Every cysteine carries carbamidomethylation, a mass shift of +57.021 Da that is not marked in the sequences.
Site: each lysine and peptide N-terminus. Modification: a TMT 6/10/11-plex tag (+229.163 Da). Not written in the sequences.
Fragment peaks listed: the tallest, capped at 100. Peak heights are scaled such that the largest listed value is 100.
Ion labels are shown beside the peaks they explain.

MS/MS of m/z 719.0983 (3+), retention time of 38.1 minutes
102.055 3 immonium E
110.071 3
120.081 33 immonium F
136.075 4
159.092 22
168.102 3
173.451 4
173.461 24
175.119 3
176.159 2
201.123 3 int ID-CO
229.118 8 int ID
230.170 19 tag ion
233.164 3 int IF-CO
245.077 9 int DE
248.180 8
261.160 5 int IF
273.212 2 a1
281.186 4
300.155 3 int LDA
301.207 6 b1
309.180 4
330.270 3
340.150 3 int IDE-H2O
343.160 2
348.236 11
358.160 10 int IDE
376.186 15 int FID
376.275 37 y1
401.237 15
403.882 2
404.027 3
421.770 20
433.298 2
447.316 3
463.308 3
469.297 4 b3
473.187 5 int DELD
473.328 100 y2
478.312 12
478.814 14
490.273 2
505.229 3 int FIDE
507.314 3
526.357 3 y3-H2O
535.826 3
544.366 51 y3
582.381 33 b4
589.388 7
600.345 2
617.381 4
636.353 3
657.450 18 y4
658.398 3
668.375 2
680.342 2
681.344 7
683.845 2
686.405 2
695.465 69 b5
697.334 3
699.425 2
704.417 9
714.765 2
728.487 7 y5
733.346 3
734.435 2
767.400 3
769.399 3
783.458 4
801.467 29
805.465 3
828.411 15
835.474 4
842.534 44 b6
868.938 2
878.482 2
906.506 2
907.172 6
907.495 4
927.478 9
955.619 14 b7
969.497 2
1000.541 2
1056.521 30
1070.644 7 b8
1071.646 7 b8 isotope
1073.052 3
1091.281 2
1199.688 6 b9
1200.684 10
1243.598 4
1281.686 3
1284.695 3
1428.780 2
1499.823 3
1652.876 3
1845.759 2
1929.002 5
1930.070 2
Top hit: APAIIFIDELDAIAPK
Estimated probability: 99%
Monoisotopic mass: 2154.2706 Da
Explained intensity: 57%
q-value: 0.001
Taxon: Homo sapiens
Observed mass: 2154.273 Da
Order not shown by the fragments: P2-A3, L10-D11

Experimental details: The sample was obtained from Homo sapiens. The sample: material: sperm from semen; clinical group: normal. Proteins were cut into peptides with trypsin. Spectra from Orbitrap Fusion, fragmentation method HCD.